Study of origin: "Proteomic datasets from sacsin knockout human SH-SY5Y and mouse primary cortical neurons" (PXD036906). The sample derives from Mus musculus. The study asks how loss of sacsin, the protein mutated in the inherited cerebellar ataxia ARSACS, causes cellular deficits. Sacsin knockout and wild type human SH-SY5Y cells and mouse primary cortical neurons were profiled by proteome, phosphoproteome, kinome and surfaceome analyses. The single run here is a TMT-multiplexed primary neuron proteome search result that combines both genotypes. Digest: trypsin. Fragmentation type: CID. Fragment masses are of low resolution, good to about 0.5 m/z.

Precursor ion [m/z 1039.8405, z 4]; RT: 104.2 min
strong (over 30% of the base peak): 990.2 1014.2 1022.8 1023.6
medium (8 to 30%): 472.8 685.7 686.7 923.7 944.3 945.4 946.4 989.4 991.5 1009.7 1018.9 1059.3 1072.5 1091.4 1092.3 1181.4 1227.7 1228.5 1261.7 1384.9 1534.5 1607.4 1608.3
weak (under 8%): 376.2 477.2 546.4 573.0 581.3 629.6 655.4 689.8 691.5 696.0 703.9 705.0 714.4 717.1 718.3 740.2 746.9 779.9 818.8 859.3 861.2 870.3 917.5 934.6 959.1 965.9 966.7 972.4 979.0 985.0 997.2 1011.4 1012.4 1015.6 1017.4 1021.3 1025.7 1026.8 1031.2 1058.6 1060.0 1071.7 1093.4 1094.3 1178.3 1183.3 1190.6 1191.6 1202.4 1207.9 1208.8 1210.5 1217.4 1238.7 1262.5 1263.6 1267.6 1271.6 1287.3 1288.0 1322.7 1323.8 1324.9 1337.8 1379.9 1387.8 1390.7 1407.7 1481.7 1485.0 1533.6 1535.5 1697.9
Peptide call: (+229.16)-IK(+229.16)QDSNLIGPEGGVLSSTVVSQVQAVFPEGALTK(+229.16) (confidence 90%)
Modifications: a TMT 6/10/11-plex tag on the N-terminus, a TMT 6/10/11-plex tag on K2 and a TMT 6/10/11-plex tag on K34
Precursor error: -1.7 ppm
Intensity explained: 25%
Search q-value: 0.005
Organism: Mus musculus
Observed mass: 4155.333 Da
Peaks accounted for:
376.2,y1
477.2,y2
685.7,b8++
718.3,y5
944.3,y7
990.2,b15++
1091.4,y8
1092.3,y8 13C
1190.6,y9
1191.6,y9 13C
1227.7,b20++
1261.7,y10 or b21-H2O++
1607.4,y30++